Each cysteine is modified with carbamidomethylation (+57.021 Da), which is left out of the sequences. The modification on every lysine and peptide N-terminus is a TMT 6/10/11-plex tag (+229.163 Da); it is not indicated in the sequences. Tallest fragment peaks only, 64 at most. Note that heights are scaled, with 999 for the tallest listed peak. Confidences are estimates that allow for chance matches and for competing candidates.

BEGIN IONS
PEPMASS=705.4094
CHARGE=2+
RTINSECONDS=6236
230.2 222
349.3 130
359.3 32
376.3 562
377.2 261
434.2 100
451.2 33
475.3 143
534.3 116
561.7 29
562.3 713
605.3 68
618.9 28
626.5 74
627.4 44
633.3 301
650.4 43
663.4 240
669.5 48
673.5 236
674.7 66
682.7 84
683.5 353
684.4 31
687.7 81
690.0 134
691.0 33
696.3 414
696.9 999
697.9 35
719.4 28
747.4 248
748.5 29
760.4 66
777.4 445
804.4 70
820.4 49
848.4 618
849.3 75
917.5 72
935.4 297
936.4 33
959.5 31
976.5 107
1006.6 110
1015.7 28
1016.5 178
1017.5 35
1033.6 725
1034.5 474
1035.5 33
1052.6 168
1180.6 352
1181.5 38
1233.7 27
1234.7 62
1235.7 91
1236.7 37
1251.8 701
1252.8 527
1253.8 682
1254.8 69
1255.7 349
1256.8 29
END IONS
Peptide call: FGQANTSVK
Assignment confidence: 99%
PTMs: only the fixed ones
Molecular formula: C57[13C]8H106N14[15N]2O18
Calculated monoisotopic mass: 1408.8080 Da
Precursor mass error: -2.7 ppm
Cleavages seen: 6 of 8
Protein's organism: Rattus norvegicus
Measured neutral mass: 1408.804 Da
Peptide ends: one end was not made by the enzyme
Order not fixed by the main ion series: Q3-A4, T6-S7
Ion assignments:
m/z 349.3: a1
m/z 359.3: y1-NH3
m/z 376.3: y1
m/z 377.2: b1
m/z 434.2: b2
m/z 475.3: y2
m/z 534.3: a3
m/z 562.3: y3 or b3
m/z 605.3: a4
m/z 633.3: b4
m/z 663.4: y4
m/z 696.3: prec-H2O++
m/z 719.4: a5
m/z 747.4: b5
m/z 748.5: b5 isotope
m/z 760.4: y5-NH3
m/z 777.4: y5
m/z 820.4: a6
m/z 848.4: y6 or b6
m/z 917.5: b7-H2O
m/z 935.4: b7
m/z 936.4: b7 isotope
m/z 959.5: y7-NH3
m/z 976.5: y7
m/z 1006.6: a8
m/z 1016.5: b8-H2O or y8-NH3
m/z 1033.6: y8

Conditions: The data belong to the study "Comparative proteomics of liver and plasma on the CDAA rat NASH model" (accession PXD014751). Sample species: Rattus norvegicus. Sample conditions: strain: Han Wistar (RjHan:WI); time: 12 weeks on diet; diet: CDAA and CSAA animals mixed in one TMT plex. Proteolysis: trypsin. Precursors were fragmented using CID; instrument: Orbitrap Fusion Lumos. Fragments were measured at unit resolution, so match them within 0.5 m/z.